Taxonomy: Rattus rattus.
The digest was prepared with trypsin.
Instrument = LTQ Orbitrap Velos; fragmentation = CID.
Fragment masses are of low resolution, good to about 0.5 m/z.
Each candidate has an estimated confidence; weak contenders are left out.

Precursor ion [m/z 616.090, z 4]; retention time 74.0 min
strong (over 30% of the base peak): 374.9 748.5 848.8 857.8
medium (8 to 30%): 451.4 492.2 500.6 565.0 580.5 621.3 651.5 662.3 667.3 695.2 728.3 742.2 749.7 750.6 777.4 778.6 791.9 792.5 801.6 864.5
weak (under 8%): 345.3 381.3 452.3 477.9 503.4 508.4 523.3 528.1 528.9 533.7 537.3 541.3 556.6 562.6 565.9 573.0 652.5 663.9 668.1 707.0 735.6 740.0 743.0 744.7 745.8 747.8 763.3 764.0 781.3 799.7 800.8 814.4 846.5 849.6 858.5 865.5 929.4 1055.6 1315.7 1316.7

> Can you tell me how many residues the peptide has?
18 residues long.

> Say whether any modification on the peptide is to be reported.
Yes (an iTRAQ 8-plex tag on the N-terminus and an iTRAQ 8-plex tag on K18).

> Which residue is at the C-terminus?
K = lysine.

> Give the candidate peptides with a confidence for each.
- [+304.2054]-SSGDYSATFLPGLIPAEK[+304.2054], probability 99%

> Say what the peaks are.
374.9 is y4^2, 451.4 is y1 or a2, 508.4 is a3, 565.0 is y8^2, 580.5 is y2, 621.3 is y9^2, 651.5 is y3, 652.5 is y3 13C, 667.3 is b10^2, 695.2 is y10^2, 707.0 is b11-18^2, 748.5 is y4, 749.7 is y4 13C, 781.3 is y12^2, 791.9 is b13-18^2, 814.4 is b5, 848.8 is b14-18^2, 857.8 is b14^2, 1055.6 is b8-18, 1315.7 is b10-18

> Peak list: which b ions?
b5, b10 and b14.

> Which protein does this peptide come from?
Deubiquitinating protein VCPIP1 (Vcpip1, Q8CF97, Rattus norvegicus), residues 313 to 330.